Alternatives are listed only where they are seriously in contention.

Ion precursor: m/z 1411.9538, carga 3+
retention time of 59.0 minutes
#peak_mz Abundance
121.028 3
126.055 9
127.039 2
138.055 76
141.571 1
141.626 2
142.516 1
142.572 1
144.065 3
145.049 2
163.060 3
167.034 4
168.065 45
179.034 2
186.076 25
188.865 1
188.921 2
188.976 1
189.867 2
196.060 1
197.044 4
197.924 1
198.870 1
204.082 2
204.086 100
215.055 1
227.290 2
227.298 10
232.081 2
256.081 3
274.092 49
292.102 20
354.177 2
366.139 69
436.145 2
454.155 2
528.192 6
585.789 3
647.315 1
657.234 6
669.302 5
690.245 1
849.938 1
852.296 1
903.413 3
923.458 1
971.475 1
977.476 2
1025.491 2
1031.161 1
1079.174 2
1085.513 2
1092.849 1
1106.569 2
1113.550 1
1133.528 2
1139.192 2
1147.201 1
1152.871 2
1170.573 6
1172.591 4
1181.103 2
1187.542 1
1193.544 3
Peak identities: HexNAc fragment at 138.055, HexNAc fragment at 144.065, HexNAc-2H2O at 168.065, HexNAc-H2O at 186.076, HexNAc at 204.086, NeuAc-H2O at 274.092, NeuAc at 292.102, b3 at 354.177, HexHexNAc at 366.139, Hex2HexNAc at 528.192, y10 2+ at 585.789, b6-NH3 at 647.315, HexHexNAcNeuAc at 657.234, y5 at 669.302, y7 at 903.413, Y4 3+ at 1031.161, y10-CH4SO at 1106.569, y9 at 1113.550, y10 at 1170.573, Y0 2+ at 1181.103
Sequences that fit:
1. QPQPN(HexNAc3Hex6NeuAc1)VSELVVGPLPHPSYM(ox)R - highly likely
Chemical formula: C176H281N33O84S
Intensity explained: 81%
Backbone bonds with an ion: 5 of 20
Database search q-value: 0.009

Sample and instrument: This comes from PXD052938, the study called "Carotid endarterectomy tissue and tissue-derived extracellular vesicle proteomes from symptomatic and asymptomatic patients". Species: Homo sapiens. The sample was digested using trypsin. The peptide ions were fragmented by HCD; the mass spectrometer was Orbitrap Exploris 480.